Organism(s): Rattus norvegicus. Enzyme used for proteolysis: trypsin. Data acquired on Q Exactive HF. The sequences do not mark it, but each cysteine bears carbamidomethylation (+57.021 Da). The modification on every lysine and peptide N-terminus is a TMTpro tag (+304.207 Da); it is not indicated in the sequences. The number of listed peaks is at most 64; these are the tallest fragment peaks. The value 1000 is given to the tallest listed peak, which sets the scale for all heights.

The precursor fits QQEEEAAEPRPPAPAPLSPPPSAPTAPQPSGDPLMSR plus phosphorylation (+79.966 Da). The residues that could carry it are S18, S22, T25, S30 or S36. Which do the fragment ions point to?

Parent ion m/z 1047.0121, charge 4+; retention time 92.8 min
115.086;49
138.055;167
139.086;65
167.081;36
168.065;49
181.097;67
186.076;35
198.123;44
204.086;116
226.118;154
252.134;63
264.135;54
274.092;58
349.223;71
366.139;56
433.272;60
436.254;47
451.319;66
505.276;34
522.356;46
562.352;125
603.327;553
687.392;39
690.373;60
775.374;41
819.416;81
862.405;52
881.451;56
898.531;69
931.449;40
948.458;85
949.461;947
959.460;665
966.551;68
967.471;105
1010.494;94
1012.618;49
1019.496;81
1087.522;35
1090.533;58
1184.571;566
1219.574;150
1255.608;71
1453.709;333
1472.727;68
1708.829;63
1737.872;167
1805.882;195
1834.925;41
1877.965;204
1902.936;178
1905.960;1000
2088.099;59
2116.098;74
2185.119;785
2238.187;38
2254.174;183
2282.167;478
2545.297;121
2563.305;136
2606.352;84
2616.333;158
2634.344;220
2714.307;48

The site of modification is S18; the peptide is QQEEEAAEPRPPAPAPLS[Phospho]PPPSAPTAPQPSGDPLMSR. ion(s): y17 at 1708.829, y18 at 1805.882 and y19 at 1902.936 | fits: S18 | does not fit: S22. Fits S18, not T25: y14 at 1453.709, y18 at 1805.882 and y19 at 1902.936. Checked against y9 at 959.460, y11 at 1184.571 and y14 at 1453.709: S18 fits, no fit for S30.

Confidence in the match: firm, 99%
Interpreted peaks:
| m/z | ion |
|---|---|
| 198.12 | PQ-CO internal |
| 226.12 | PQ internal |
| 433.27 | b1 |
| 603.33 | y5 |
| 690.37 | b3 |
| 775.37 | y7 |
| 819.42 | b4 |
| 862.41 | y8 |
| 948.46 | b5 |
| 959.46 | y9 |
| 1019.50 | b6 |
| 1087.52 | y10 |
| 1090.53 | b7 |
| 1184.57 | y11 |
| 1219.57 | b8 |
| 1255.61 | y12 |
| 1453.71 | y14 |
| 1472.73 | b10 |
| 1708.83 | y17 |
| 1737.87 | b13 |
| 1805.88 | y18 |
| 1834.93 | b14 |
| 1877.97 | a15 |
| 1902.94 | y19 |
| 1905.96 | b15 |
| 2088.10 | a17 |
| 2116.10 | b17 |
| 2185.12 | b18-H3PO4 |
| 2282.17 | b19-H3PO4 |
| 2563.31 | b22-H3PO4 |
| 2634.34 | b23-H3PO4 |
| 2714.31 | b23-H2O |